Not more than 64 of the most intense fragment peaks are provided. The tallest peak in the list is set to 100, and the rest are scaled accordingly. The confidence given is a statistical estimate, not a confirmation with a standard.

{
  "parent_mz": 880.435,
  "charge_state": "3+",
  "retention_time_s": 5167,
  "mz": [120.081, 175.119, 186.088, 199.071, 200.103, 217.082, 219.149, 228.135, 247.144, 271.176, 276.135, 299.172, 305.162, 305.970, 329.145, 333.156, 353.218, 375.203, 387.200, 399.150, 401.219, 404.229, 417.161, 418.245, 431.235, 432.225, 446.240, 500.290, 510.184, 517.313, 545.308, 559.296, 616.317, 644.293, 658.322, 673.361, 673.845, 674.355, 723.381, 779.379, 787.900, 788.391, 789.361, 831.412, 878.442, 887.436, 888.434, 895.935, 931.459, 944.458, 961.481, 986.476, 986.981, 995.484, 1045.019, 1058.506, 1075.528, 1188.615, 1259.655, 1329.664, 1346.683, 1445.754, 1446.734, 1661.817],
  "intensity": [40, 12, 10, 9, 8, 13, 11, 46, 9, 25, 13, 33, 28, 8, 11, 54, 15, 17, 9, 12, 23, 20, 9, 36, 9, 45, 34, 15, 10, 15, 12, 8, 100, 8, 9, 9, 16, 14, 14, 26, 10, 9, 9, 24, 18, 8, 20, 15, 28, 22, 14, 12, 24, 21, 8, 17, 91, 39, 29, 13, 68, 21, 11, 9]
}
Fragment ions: none made
Best candidate: not identified
Measured neutral mass: 2638.283 Da

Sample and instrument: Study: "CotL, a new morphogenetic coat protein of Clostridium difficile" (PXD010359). The biological source of the sample is Clostridioides difficile 630. Spore protein pellets in 8 M urea/100 mM NH4HCO3, sonicated, reduced (TCEP), alkylated (iodoacetamide), digested with Lys-C then trypsin, C18 desalted; nLC-1000 coupled to Q Exactive HF, DDA. Digestion protease: trypsin. Acquisition details: instrument Q Exactive HF, fragmentation HCD.